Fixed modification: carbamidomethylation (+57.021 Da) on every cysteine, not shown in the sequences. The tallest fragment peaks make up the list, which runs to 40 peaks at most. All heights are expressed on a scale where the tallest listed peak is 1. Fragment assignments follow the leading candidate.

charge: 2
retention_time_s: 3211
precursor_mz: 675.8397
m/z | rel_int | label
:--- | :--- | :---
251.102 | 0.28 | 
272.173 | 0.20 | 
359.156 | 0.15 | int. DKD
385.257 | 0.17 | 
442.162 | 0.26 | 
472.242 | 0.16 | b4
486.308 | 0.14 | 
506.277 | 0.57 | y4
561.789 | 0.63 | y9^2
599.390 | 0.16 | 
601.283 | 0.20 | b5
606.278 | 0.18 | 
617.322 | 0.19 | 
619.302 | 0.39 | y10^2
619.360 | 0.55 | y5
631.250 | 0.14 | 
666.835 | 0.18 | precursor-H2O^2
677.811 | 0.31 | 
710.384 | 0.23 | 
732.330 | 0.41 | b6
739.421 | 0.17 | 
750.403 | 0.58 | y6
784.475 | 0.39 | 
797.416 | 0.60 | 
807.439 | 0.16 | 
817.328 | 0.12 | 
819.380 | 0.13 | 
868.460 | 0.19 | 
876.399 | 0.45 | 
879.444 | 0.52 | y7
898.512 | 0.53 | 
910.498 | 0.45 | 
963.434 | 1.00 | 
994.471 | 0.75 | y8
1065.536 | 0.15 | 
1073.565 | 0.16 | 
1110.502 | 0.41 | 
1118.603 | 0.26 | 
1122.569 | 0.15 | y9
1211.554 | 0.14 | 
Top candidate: LDKDEMLSMIR 99%
Modifications: none; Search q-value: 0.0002; Observed mass: 1349.665 Da
Likely interfering peptide: DYYLSTAYTVR [z=2] - b3 at 442.162, y6 at 710.384, y7 at 797.416, y8 at 910.498, y9 at 1073.565

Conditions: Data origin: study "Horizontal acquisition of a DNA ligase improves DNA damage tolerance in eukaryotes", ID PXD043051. Sample source (organism): Adineta vaga. The sample: material: whole animal soluble protein extract. Proteins were subjected to digestion with trypsin. Instrument: timsTOF Pro.